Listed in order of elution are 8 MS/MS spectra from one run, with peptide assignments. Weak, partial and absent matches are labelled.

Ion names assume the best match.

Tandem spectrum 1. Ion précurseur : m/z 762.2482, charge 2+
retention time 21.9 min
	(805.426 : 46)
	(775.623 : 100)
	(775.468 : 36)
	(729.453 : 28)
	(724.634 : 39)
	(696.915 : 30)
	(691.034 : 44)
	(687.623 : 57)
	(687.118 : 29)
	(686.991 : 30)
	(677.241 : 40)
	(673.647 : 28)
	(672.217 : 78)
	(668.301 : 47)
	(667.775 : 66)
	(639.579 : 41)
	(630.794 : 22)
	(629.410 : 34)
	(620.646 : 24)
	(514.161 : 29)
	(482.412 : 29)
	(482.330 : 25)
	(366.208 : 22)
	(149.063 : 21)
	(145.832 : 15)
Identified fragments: nothing assigned
Rank 1: unidentified

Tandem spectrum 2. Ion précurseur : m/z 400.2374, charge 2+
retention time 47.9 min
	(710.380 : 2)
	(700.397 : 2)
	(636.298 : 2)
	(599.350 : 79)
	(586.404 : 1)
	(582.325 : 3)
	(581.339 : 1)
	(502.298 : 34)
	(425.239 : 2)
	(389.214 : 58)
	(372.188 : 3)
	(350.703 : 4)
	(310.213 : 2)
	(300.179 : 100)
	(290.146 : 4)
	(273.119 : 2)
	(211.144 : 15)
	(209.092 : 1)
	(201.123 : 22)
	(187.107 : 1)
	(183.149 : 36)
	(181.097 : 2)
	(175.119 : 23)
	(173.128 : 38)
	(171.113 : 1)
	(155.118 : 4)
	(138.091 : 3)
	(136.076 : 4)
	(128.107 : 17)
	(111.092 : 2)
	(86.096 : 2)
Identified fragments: 175.119 -> y1 +R | 290.146 -> y2 +D | 389.214 -> y3 +V | 502.298 -> y4 +I | 599.350 -> y5 +P | 300.179 -> y5 2+ | 700.397 -> y6 +T | 350.703 -> y6 2+ | 201.123 -> b2 +VT | 273.119 -> y2-NH3 | 372.188 -> y3-NH3 | 581.339 -> y5-H2O | 582.325 -> y5-NH3 | 173.128 -> a2 | 183.149 -> int(PI-CO) | 211.144 -> int(PI) | 310.213 -> int(PIV) | 425.239 -> int(PIVD) | 86.096 -> imm. L/I
Rank 1: VTPIVDR - secure, 98%

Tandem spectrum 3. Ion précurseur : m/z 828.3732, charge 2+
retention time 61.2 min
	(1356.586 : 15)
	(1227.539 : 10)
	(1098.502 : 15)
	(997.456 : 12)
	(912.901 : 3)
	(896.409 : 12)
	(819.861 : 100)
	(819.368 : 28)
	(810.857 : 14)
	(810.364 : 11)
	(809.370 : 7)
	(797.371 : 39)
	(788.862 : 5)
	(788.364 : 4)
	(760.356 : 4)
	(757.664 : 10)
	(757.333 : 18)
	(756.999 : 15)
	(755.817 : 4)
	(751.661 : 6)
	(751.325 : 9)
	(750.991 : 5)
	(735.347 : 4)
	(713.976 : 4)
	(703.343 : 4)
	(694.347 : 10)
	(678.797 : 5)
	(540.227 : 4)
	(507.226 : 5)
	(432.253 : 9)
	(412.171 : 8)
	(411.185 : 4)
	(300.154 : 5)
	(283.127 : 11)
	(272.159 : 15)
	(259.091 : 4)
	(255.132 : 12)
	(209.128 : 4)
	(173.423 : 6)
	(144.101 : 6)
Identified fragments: nothing assigned
Rank 1: unassigned

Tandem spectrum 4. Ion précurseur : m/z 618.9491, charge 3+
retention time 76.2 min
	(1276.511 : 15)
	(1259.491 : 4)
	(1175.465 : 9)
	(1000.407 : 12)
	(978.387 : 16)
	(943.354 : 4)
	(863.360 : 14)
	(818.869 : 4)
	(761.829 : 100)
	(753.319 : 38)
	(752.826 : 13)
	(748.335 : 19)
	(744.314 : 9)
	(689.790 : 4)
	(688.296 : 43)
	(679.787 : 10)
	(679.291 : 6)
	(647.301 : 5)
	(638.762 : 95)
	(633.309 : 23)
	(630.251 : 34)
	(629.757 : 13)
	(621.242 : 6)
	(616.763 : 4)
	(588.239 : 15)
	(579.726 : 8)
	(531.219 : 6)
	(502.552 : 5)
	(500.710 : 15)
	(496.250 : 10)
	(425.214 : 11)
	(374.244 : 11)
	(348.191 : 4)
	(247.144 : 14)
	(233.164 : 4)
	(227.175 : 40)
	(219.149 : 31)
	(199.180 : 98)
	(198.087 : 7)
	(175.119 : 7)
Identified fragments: nothing assigned
Rank 1: not identified

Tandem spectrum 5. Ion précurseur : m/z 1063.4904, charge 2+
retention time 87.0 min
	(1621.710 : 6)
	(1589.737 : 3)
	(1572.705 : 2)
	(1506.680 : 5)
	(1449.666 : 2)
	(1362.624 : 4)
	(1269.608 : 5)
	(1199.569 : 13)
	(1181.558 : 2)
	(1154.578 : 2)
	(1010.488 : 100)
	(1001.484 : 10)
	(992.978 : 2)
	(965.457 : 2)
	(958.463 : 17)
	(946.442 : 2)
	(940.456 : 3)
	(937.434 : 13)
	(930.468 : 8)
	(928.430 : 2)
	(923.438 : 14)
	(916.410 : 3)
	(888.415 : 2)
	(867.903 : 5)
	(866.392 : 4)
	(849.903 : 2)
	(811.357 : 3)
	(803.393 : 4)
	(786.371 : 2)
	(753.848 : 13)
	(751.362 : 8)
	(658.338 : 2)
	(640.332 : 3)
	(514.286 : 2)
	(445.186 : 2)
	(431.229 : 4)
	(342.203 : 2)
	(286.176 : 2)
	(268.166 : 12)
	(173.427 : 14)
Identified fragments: nothing assigned
Rank 1: no peptide assigned

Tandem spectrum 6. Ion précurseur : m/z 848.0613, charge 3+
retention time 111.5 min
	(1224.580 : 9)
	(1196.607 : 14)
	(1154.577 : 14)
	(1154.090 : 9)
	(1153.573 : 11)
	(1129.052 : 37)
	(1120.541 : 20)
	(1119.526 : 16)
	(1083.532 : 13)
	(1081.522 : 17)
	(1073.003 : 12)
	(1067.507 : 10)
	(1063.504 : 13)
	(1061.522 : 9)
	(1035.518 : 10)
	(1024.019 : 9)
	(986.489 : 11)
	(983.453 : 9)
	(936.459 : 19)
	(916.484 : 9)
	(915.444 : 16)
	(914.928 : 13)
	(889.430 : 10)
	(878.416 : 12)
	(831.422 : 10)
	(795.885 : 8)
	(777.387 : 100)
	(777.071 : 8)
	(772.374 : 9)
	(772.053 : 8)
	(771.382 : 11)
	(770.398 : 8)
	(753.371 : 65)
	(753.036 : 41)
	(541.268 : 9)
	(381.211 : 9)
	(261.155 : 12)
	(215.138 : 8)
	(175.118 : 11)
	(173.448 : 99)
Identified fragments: nothing assigned
Rank 1: unknown

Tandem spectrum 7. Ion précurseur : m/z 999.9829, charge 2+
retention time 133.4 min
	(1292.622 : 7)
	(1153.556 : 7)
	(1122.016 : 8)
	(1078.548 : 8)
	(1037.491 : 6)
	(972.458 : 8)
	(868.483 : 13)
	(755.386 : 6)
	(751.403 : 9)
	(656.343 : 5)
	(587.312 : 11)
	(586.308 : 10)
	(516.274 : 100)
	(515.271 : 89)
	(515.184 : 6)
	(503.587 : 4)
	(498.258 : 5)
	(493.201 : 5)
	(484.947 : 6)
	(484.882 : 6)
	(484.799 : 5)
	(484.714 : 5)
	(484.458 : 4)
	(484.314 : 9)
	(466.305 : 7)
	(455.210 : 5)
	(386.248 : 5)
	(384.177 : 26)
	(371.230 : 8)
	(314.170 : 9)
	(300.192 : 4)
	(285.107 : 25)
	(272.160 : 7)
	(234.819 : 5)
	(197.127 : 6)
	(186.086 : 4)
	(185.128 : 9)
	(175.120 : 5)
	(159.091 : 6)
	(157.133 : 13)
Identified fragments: nothing assigned
Rank 1: no reliable match

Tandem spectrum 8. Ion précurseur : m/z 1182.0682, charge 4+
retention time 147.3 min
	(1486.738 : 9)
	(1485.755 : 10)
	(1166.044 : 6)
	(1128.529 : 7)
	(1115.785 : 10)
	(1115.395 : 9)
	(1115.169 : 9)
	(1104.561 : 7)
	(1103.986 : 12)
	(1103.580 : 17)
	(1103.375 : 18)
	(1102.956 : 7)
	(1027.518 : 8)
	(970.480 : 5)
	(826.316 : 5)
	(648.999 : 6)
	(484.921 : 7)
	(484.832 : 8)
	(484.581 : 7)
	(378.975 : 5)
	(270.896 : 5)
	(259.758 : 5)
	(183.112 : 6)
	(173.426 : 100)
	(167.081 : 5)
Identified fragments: nothing assigned
Rank 1: no reliable match

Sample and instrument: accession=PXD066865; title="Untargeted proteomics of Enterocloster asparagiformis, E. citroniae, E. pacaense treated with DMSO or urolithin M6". Conditions of this sample: material: cell lysate; treatment: vehicle (DMSO); time: 4 h. The peptides result from digestion with trypsin. For these measurements the instrument was Orbitrap Fusion.